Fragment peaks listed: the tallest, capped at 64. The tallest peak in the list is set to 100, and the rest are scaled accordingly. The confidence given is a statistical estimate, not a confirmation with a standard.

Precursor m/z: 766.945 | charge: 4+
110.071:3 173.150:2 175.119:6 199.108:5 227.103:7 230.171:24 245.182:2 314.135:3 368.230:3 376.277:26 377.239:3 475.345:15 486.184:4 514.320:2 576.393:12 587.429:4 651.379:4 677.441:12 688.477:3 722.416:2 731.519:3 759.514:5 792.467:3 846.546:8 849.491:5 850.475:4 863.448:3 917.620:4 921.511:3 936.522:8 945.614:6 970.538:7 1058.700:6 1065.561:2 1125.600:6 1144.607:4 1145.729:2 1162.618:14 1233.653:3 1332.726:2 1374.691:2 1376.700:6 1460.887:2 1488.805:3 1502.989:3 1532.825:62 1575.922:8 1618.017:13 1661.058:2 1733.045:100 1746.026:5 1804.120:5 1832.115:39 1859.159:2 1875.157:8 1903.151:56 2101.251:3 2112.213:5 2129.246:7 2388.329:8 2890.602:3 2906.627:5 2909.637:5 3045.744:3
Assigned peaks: 376.277 -> y1 | 475.345 -> y2 | 576.393 -> y3 | 677.441 -> y4 | 792.467 -> y5 | 849.491 -> y6 | 936.522 -> y7 | 1065.561 -> y8 | 1162.618 -> y9 | 1233.653 -> y10 | 1332.726 -> y11 | 587.429 -> b1 | 688.477 -> b2 | 759.514 -> b3 | 846.546 -> b4 | 945.614 -> b5 | 1058.700 -> b6 | 1145.729 -> b7 | 1502.989 -> b8 | 1618.017 -> b9 | 1733.045 -> b10 | 1832.115 -> b11 | 1903.151 -> b12 | 2129.246 -> b14 | 2388.329 -> b17 | 1144.607 -> y9-H2O | 2112.213 -> b14-NH3 | 731.519 -> a3 | 917.620 -> a5 | 1804.120 -> a11 | 1875.157 -> a12 | 2101.251 -> a14 | 199.108 -> internal PE-CO | 227.103 -> internal PE | 314.135 -> internal PES | 486.184 -> internal PESGD | 230.171 -> whole tag
ID: (+229.16)-K(+229.16)TASVLSK(+229.16)DDVAPESGDTTVK(+229.16) [very strong]
Modified residues: a TMT 6/10/11-plex tag on the N-terminus, a TMT 6/10/11-plex tag on K1, a TMT 6/10/11-plex tag on K8 and a TMT 6/10/11-plex tag on K21
Monoisotopic mass: 3063.7475 Da
Bond coverage: 20 of 20
Organism: Homo sapiens
Precursor neutral mass: 3063.751 Da
Residues the ladder does not order: none

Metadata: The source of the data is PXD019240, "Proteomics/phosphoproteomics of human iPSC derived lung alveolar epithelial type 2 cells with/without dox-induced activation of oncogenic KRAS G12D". Taxonomy: Homo sapiens. The sample: strain: iPSC line with NKX2-1 GFP and SFTPC tdTomato reporters; material: iPSC-derived alveolar epithelial type 2 cells; genotype: doxycycline-inducible KRAS G12D in AAVS1; extract: whole proteome; tmt mix: doxycycline vs vehicle. Protein cleavage by trypsin. The mass spectrometer used for acquisition was Q Exactive HF-X. Fragment m/z values are singly charged equivalents where a charge could be assigned, and as recorded otherwise.